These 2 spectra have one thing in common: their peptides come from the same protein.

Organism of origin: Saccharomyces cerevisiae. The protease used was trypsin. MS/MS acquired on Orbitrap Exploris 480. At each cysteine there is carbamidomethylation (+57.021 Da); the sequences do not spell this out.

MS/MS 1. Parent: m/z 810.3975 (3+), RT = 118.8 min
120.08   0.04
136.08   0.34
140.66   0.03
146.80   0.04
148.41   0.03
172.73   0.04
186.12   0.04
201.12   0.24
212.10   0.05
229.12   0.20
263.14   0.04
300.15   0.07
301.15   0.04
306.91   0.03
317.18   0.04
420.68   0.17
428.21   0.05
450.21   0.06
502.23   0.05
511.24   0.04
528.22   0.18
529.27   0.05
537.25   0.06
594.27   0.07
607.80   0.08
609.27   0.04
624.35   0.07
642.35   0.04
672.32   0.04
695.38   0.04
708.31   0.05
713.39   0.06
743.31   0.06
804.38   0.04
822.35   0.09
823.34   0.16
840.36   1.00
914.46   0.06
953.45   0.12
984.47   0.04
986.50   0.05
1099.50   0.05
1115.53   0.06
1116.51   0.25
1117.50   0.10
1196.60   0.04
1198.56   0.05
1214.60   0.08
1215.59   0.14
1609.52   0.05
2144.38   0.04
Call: DIAQTLANSSNVVYLPSQHSGGGN
Conf.: 0.99
Fragment matches:
120.08   0.04 [n/a]
136.08   0.34 [Imm-Y]
140.66   0.03 [n/a]
146.80   0.04 [n/a]
148.41   0.03 [n/a]
172.73   0.04 [n/a]
186.12   0.04 [n/a]
201.12   0.24 [a2]
212.10   0.05 [n/a]
229.12   0.20 [b2]
263.14   0.04 [internal VY]
300.15   0.07 [b3]
301.15   0.04 [internal AQT]
306.91   0.03 [n/a]
317.18   0.04 [n/a]
420.68   0.17 [y9(2+)]
428.21   0.05 [b4]
450.21   0.06 [internal PSQH]
502.23   0.05 [n/a]
511.24   0.04 [b5-18]
528.22   0.18 [y6]
529.27   0.05 [b5]
537.25   0.06 [internal PSQHS]
594.27   0.07 [n/a]
607.80   0.08 [n/a]
609.27   0.04 [n/a]
624.35   0.07 [b6-18]
642.35   0.04 [b6]
672.32   0.04 [n/a]
695.38   0.04 [b7-18]
708.31   0.05 [n/a]
713.39   0.06 [b7]
743.31   0.06 [y8]
804.38   0.04 [prec-18(3+)]
822.35   0.09 [y9-18]
823.34   0.16 [y9-17]
840.36   1.00 [y9]
914.46   0.06 [b9]
953.45   0.12 [y10]
984.47   0.04 [b10-17]
986.50   0.05 [n/a]
1099.50   0.05 [n/a]
1115.53   0.06 [b11]
1116.51   0.25 [y11]
1117.50   0.10 [n/a]
1196.60   0.04 [b12-18]
1198.56   0.05 [y12-17]
1214.60   0.08 [b12]
1215.59   0.14 [y12]
1609.52   0.05 [n/a]
2144.38   0.04 [n/a]

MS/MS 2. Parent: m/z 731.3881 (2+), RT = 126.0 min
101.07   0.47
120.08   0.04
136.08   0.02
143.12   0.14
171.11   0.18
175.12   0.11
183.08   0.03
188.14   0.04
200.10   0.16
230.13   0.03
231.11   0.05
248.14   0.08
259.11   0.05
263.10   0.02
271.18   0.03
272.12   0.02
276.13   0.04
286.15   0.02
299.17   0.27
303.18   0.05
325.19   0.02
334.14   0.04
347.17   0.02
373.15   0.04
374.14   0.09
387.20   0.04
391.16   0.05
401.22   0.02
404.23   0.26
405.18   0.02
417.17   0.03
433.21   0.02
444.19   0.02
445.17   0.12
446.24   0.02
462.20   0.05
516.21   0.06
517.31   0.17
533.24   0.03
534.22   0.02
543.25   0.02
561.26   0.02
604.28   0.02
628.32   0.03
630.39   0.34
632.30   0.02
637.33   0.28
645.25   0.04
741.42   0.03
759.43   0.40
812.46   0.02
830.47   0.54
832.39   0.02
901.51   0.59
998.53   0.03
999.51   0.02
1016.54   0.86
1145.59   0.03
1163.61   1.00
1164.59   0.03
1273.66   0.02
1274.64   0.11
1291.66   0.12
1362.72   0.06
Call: VAQFDAAELITQR
Conf.: 0.99
Fragment matches:
101.07   0.47 [Imm-Q]
120.08   0.04 [Imm-F]
136.08   0.02 [n/a]
143.12   0.14 [a2]
171.11   0.18 [b2]
175.12   0.11 [y1]
183.08   0.03 [n/a]
188.14   0.04 [n/a]
200.10   0.16 [internal AQ]
230.13   0.03 [n/a]
231.11   0.05 [n/a]
248.14   0.08 [internal QF-28]
259.11   0.05 [n/a]
263.10   0.02 [internal FD]
271.18   0.03 [a3]
272.12   0.02 [internal AAE]
276.13   0.04 [internal QF]
286.15   0.02 [y2-17]
299.17   0.27 [b3]
303.18   0.05 [y2]
325.19   0.02 [n/a]
334.14   0.04 [internal FDA]
347.17   0.02 [internal AQF]
373.15   0.04 [n/a]
374.14   0.09 [n/a]
387.20   0.04 [y3-17]
391.16   0.05 [internal QFD]
401.22   0.02 [n/a]
404.23   0.26 [y3]
405.18   0.02 [internal FDAA]
417.17   0.03 [n/a]
433.21   0.02 [n/a]
444.19   0.02 [n/a]
445.17   0.12 [n/a]
446.24   0.02 [b4]
462.20   0.05 [internal AQFD]
516.21   0.06 [n/a]
517.31   0.17 [y4]
533.24   0.03 [n/a]
534.22   0.02 [n/a]
543.25   0.02 [b5-18]
561.26   0.02 [b5]
604.28   0.02 [n/a]
628.32   0.03 [n/a]
630.39   0.34 [y5]
632.30   0.02 [b6]
637.33   0.28 [y11-18(2+)]
645.25   0.04 [n/a]
741.42   0.03 [y6-18]
759.43   0.40 [y6]
812.46   0.02 [y7-18]
830.47   0.54 [y7]
832.39   0.02 [b8]
901.51   0.59 [y8]
998.53   0.03 [y9-18]
999.51   0.02 [y9-17]
1016.54   0.86 [y9]
1145.59   0.03 [y10-18]
1163.61   1.00 [y10]
1164.59   0.03 [n/a]
1273.66   0.02 [y11-18]
1274.64   0.11 [y11-17]
1291.66   0.12 [y11]
1362.72   0.06 [n/a]

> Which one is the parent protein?
Prohibitin-1 (PHB1, P40961).

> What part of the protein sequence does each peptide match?
VAQFDAAELITQR (133-145), DIAQTLANSSNVVYLPSQHSGGGN (248-271).

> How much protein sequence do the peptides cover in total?
covered=37; length=287 residues; coverage=13%